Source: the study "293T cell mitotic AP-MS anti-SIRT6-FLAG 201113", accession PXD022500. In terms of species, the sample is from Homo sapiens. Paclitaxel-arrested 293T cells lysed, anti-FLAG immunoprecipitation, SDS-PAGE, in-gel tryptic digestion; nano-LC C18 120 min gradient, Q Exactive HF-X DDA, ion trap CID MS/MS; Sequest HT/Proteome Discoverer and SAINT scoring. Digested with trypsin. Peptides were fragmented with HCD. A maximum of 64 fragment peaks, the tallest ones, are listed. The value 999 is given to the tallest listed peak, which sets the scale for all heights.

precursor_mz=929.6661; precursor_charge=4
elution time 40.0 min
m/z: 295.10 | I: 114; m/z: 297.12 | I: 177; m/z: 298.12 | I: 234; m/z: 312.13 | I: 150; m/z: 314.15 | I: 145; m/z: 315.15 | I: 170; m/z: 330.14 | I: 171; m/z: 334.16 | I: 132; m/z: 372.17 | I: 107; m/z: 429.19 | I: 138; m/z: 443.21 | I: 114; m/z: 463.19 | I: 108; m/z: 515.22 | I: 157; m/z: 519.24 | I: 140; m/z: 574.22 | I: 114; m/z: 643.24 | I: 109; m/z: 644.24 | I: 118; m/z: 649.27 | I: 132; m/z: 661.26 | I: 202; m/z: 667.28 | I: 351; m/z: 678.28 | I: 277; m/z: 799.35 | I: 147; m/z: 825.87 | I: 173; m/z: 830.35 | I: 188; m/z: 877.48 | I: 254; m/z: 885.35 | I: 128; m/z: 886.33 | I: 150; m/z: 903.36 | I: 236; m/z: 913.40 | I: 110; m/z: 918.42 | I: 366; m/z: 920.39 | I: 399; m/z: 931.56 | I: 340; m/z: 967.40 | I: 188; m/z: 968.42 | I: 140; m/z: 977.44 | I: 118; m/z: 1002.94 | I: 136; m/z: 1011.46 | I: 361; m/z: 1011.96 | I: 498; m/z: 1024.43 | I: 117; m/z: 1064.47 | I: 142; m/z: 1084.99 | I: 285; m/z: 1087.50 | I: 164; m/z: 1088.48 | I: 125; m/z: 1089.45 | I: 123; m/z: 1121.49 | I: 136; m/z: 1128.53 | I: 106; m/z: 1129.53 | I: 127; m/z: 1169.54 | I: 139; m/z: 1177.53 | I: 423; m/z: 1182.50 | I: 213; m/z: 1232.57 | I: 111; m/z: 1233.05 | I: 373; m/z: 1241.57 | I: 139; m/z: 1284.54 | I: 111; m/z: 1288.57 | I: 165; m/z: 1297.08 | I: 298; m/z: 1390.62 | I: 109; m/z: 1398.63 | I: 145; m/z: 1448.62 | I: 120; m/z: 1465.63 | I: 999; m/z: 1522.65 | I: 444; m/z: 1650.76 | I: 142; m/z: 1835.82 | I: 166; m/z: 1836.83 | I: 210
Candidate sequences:
  NQSQGYNQWQQGQFWGQK(cam)PWSQHYHQGYY (prob. 70%)
Fragment annotation: 1465.63 = y11; 1011.96 = y15++ M+1; 1177.53 = y18++; 920.39 = b8; 1233.05 = y19-NH3++; 918.42 = y14++; 1011.46 = y15++; 667.28 = y5; 1297.08 = y20-NH3++; 1084.99 = y16++; 678.28 = b6; 903.36 = b8-NH3; 1182.50 = y9; 1836.83 = y14 M+1; 661.26 = b6-NH3; 830.35 = y6; 967.40 = y7; 825.87 = y12++; 330.14 = b3; 315.15 = QW internal; 1835.82 = y14; 515.22 = b5; 312.13 = b3-H2O; 799.35 = PWSQHY internal; 1398.63 = y21++; 314.15 = QQG internal; 1650.76 = y12; 519.24 = GQFW internal; 1241.57 = y19++; 429.19 = NQW internal; 1002.94 = y15-NH3++; 334.16 = FW internal; 1089.45 = b9-NH3; 1448.62 = y11-NH3; 443.21 = QWQ internal; 463.19 = QGYN internal; 372.17 = WGQ internal